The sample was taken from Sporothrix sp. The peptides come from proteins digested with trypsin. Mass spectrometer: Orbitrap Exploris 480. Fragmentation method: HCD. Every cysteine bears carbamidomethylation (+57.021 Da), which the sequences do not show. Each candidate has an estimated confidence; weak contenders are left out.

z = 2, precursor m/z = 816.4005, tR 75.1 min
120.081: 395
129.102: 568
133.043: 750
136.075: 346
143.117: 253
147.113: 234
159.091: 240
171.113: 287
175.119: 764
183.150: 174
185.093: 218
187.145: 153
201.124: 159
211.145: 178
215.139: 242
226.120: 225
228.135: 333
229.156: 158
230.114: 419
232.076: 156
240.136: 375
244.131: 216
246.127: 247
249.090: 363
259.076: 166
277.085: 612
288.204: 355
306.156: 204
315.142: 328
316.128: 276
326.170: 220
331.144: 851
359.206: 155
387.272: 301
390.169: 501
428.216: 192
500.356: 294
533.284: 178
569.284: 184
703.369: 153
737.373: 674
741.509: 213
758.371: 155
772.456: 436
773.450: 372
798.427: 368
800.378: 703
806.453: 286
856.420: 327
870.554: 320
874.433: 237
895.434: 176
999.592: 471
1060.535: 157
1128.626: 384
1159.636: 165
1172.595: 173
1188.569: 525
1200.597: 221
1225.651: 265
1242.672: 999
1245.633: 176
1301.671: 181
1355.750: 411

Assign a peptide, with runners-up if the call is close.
{"VACIGAWHPAHVQW": "very strong"}

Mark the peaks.
569.284 [y4], 737.373 [y6], 874.433 [y7], 1188.569 [y10], 171.113 [b2], 331.144 [b3], 758.371 [b7], 895.434 [b8], 316.128 [y2-NH3], 143.117 [a2], 306.156 [HPA internal], 533.284 [PAHVQ internal], 133.043 [imm C(cam)], 159.091 [imm W]

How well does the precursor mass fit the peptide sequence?
Error in ppm: +2.3 (calculated m/z 816.3986).

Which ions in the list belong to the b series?
b2, b3, b7 and b8.